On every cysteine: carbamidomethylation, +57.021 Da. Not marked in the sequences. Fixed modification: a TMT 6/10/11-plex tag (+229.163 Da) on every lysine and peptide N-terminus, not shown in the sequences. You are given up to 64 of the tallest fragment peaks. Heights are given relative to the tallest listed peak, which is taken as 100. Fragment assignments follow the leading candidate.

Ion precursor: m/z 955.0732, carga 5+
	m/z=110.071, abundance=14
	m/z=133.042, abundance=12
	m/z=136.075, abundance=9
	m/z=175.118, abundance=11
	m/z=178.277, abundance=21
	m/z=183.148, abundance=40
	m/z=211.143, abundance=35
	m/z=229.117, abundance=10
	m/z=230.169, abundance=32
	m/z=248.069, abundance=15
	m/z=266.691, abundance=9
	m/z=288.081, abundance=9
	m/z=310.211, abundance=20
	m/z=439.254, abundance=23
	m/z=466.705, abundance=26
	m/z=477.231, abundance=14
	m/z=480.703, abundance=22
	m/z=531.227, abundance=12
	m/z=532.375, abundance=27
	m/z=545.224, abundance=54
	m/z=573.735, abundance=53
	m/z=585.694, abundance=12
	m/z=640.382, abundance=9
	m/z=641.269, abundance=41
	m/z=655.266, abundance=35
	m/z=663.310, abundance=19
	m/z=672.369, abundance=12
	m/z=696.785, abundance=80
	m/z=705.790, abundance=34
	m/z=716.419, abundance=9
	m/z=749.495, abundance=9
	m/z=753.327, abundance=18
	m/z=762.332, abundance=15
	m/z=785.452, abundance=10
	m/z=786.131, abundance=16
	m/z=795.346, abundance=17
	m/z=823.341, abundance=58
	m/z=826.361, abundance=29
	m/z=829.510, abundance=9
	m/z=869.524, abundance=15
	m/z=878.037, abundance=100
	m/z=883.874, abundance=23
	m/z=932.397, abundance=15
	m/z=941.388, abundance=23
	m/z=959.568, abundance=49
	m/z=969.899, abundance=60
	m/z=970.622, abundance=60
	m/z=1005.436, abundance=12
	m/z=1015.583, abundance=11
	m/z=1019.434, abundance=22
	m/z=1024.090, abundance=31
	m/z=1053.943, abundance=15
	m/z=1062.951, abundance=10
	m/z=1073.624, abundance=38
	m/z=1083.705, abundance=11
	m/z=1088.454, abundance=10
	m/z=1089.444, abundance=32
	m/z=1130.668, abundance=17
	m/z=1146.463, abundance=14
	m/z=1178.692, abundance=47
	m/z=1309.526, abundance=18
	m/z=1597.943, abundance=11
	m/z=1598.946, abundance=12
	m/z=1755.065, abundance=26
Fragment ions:
175.12 → y1 +R
532.38 → y2 +K
266.69 → y2++
970.62 → y6
1083.71 → y7 +I
749.50 → y9++ +GK
829.51 → y10++ +C
1755.07 → y11 +P
878.04 → y11++
585.69 → y11+++
959.57 → y12++ +Y
1024.09 → y13++ +E
1073.62 → y14++ +V
1178.69 → y16++ +PI
786.13 → y16+++
477.23 → b2 +SC
663.31 → b3 +W
823.34 → b4 +C
480.70 → b5++ +H
1089.44 → b6 +E
545.22 → b6++
1146.46 → b7 +G
573.74 → b7++
1309.53 → b8 +Y
655.27 → b8++
705.79 → b9++ +T
762.33 → b10++ +L
826.36 → b11++ +Q
883.87 → b12++ +D
941.39 → b13++ +D
969.90 → b14++ +G
1019.43 → b15++ +V
1062.95 → b16++ +S
869.52 → y11-NH3++
1015.58 → y13-NH3++
696.79 → b9-H2O++
753.33 → b10-H2O++
1053.94 → b16-H2O++
795.35 → a4
183.15 → int(PI-CO)
211.14 → int(PI)
229.12 → int(VE)
248.07 → int(SC)
288.08 → int(DDG)
310.21 → int(PIV)
439.25 → int(PIVE)
672.37 → int(PCGK)
785.45 → int(PCGKI)
110.07 → immonium H
133.04 → immonium C(cam)
136.08 → immonium Y
230.17 → whole tag
Proposed sequence: SCWCHEGYTLQDDGVSCMPIVEYPCGKIPVLEKR
Probability correct: 99%
Other contenders: none found
Calculated monoisotopic mass: 4770.3345 Da | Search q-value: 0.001 | Precursor neutral mass: 4770.330 Da

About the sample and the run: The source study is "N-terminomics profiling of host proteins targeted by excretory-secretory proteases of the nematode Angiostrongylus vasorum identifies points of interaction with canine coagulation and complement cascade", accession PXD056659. Organisms in this study: Canis lupus familiaris and Angiostrongylus vasorum. The study asks which canine blood proteins are cleaved by excretory/secretory proteins (ESP, containing proteases) of the nematode Angiostrongylus vasorum. Plasma and serum from 5 healthy dogs were incubated with ESP or PBS. N-terminal peptides were enriched by TAILS with TMT10plex labelling, so each run holds all 10 samples of one material, injected in technical triplicate. Experimental condition: material: serum; health: healthy; tmt channels: Angiostrongylus vasorum ESP-treated and PBS control, 5 dogs each; extract: post-polymer N-terminal peptides (TAILS). Digestion of the proteins employed trypsin. Note that the data were acquired on Orbitrap Fusion Lumos with HCD fragmentation.